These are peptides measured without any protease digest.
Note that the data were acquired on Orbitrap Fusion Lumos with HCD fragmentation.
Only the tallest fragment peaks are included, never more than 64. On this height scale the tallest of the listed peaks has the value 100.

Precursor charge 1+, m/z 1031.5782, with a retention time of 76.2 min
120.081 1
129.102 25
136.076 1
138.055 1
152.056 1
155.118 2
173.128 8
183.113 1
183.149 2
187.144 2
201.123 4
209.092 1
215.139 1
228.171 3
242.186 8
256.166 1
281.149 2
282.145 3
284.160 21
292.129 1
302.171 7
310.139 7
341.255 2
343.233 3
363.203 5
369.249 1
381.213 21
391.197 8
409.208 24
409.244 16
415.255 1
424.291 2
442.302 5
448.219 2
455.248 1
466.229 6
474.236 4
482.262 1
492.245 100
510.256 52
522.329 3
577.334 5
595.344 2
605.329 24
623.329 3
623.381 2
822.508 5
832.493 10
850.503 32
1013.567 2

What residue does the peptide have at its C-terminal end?
Y, tyrosine.

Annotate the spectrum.
281.149 = y2 | 409.244 = y3 | 522.329 = y4 | 623.381 = y5 | 209.092 = b2 | 310.139 = b3 | 409.208 = b4 | 510.256 = b5 | 850.503 = b8 | 391.197 = b4-H2O | 492.245 = b5-H2O | 605.329 = b6-H2O | 832.493 = b8-H2O | 282.145 = a3 | 381.213 = a4 | 482.262 = a5 | 822.508 = a8 | 1013.567 = precursor-H2O | 173.128 = int TV-CO | 183.113 = int TV-H2O | 187.144 = int TI-CO | 201.123 = int TV | 215.139 = int TI | 228.171 = int KV | 242.186 = int IK | 284.160 = int TVT-H2O | 302.171 = int TVT | 341.255 = int IKV | 343.233 = int TIK | 415.255 = int TVTI | 442.302 = int VTIK | 136.076 = imm(Y)

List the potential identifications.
{"[Gln->pyro-Glu]-QPTVTIKVY": "confident, 99%"}

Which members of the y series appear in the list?
y2, y3, y4 and y5.

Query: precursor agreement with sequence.
Theoretical m/z 1031.5772; mass error +1.0 ppm.